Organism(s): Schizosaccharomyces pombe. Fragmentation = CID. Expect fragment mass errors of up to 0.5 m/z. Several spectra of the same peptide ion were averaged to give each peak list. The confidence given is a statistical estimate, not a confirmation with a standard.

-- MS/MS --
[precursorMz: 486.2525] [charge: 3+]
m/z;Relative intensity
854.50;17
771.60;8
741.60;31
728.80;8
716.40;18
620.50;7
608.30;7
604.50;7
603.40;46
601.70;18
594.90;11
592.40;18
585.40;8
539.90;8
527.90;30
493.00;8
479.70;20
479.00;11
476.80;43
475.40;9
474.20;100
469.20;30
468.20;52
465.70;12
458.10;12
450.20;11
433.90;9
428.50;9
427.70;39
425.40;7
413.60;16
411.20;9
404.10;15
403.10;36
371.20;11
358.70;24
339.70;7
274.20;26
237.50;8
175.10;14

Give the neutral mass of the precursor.
The calculation (m/z − 1.00728) × 3 returns 1455.736 Da.

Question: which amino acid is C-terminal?
That is arginine (R).

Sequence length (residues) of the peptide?
12 residues in total.

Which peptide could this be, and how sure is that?
DIHVFELEAEVR
Est. probability: 0.99

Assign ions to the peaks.
175.10 y1, 237.50 y4(2+), 274.20 y2, 358.70 y6(2+), 371.20 b6(2+), 403.10 y3, 427.70 b7(2+), 474.20 y4, 475.40 y4 M+1, 527.90 b9(2+), 585.40 y5-18, 592.40 b10(2+), 603.40 y5, 604.50 y5 M+1, 716.40 y6, 741.60 b6, 854.50 b7

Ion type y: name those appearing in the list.
y1, y2, y3, y4, y5 and y6.